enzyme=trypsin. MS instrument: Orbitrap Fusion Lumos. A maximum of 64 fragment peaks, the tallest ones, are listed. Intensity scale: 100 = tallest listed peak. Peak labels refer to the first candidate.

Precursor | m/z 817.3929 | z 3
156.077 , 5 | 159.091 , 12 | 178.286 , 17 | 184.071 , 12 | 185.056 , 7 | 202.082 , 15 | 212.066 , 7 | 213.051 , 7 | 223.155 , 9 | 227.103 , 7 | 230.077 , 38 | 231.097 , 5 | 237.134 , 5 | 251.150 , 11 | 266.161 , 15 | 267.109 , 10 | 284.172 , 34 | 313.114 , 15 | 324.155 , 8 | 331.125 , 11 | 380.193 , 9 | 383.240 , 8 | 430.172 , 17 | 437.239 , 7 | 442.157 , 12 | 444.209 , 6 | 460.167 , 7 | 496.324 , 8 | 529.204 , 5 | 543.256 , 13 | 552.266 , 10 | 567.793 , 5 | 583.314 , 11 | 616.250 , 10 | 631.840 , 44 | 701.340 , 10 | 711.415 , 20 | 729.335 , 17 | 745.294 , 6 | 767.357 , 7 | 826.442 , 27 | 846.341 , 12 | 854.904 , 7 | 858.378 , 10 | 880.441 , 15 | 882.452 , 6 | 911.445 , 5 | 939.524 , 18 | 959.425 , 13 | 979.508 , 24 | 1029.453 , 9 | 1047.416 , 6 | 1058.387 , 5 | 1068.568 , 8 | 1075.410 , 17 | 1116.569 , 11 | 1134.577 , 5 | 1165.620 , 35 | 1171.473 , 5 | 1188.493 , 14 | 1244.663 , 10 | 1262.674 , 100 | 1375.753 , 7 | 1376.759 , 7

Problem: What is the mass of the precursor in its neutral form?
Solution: Mass (neutral) 2449.157 Da, computed as (m/z − 1.00728) × 3.

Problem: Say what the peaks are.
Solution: 1262.67: y11, 631.84: y11^2+, 230.08: b2, 1165.62: y10, 284.17: y2, 826.44: y7, 711.42: y6, 939.52: y8, 1075.41: b8, 430.17: internal-YEH, 202.08: a2, 266.16: y2-H2O, 313.11: b3-H2O, 1188.49: b9, 543.26: internal-YEHL, 442.16: b4-H2O, 159.09: imm. W, 331.13: b3, 583.31: y10^2+, 251.15: internal-HL, 267.11: internal-EH, 616.25: internal-WYEH, 1244.66: y11-H2O, 552.27: internal-PPEID, 380.19: internal-EHL, 223.16: internal-HL-CO, 1068.57: y9, 496.32: y4, 383.24: y3, 324.16: internal-PPE, 227.10: internal-PE, 1376.76: y12 iso1, 213.05: b2-NH3, 212.07: b2-H2O, 460.17: b4, 1375.75: y12, 437.24: internal-LPPE, 444.21: internal-IDSQ, 1047.42: a8, 237.13: internal-VH, 1171.47: b9-NH3, 231.10: internal-TE, 1058.39: b8-NH3, 529.20: b8-H2O^2+

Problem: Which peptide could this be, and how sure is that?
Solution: NDTEWYEHLPPEIDSQLVHK - very high, 99%

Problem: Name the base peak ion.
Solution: m/z: 1262.674 | Ion: y11 | Description: the last 11 residues (PPEIDSQLVHK), charge 1+

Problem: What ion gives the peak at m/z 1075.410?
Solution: The signal at m/z 1075.410 corresponds to b8, namely the first 8 residues (NDTEWYEH), charge 1+.